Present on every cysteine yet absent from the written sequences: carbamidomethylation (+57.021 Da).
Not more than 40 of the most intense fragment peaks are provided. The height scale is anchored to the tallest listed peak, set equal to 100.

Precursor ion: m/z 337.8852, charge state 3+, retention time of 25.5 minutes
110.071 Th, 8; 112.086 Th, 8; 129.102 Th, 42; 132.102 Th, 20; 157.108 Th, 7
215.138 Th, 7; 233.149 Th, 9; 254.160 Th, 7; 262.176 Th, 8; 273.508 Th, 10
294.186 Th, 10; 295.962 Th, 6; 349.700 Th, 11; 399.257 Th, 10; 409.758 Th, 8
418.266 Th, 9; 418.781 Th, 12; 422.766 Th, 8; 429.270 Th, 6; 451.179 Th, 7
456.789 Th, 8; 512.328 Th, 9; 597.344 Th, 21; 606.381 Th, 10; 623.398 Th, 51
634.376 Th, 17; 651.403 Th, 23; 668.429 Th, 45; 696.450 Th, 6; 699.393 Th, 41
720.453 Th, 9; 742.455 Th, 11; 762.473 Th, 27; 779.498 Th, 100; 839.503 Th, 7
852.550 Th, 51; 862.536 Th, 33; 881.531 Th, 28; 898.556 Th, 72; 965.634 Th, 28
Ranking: {"RPLRGAKTL": "99%"}
Elemental formula: C44H82N16O11 | Precursor error: -1.1 ppm | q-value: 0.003
Interpreted peaks: imm R-NH3 = 112.09; y(1) = 132.10; y(2)-H2O = 215.14; y(2) = 233.15; b(2) = 254.16; b(4) 2+ = 262.18; int PLRGAK = 623.40; b(6)-NH3 = 634.38; b(6) = 651.40; b(7)-NH3 = 762.47; b(7) = 779.50; b(8)-H2O = 862.54

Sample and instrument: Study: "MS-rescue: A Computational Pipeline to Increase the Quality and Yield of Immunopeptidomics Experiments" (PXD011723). Source species: Homo sapiens. Enzyme: none (no digestion step). The instrument was Orbitrap Fusion Lumos.